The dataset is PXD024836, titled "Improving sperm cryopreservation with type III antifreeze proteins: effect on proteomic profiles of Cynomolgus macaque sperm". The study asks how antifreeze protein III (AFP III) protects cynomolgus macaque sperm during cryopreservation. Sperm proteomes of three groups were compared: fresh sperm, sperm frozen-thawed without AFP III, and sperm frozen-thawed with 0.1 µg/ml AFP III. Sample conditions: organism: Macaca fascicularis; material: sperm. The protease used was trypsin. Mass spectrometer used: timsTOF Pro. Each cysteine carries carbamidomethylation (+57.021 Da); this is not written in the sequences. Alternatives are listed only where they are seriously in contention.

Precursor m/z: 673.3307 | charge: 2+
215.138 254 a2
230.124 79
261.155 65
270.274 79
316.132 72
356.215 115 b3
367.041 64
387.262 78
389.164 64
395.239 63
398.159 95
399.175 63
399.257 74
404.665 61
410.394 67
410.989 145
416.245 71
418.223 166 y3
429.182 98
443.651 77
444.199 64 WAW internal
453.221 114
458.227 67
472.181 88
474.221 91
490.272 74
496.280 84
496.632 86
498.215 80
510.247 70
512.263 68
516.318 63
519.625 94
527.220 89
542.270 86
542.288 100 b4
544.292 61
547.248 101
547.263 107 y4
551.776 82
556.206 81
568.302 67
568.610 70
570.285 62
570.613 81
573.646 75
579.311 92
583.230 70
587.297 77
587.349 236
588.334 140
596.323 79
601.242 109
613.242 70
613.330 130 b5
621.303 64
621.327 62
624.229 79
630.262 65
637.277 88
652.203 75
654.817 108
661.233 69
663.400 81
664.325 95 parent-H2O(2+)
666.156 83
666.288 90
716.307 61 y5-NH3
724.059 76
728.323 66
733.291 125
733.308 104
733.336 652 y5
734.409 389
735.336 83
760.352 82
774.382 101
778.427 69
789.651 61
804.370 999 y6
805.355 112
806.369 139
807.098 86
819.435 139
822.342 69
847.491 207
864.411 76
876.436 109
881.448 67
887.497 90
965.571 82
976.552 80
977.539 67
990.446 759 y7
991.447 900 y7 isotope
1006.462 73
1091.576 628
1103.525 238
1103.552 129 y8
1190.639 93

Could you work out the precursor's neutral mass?
1344.647 Da, obtained as 2 × (m/z − 1.00728).

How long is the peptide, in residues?
10 residues in total.

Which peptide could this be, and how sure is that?
ELLWAWEGWR (very strong)

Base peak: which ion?
The peak at m/z 804.370 is y6: the last 6 residues (AWEGWR), charge 1+.

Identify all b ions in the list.
b3, b4 and b5.

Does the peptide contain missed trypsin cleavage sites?
None present.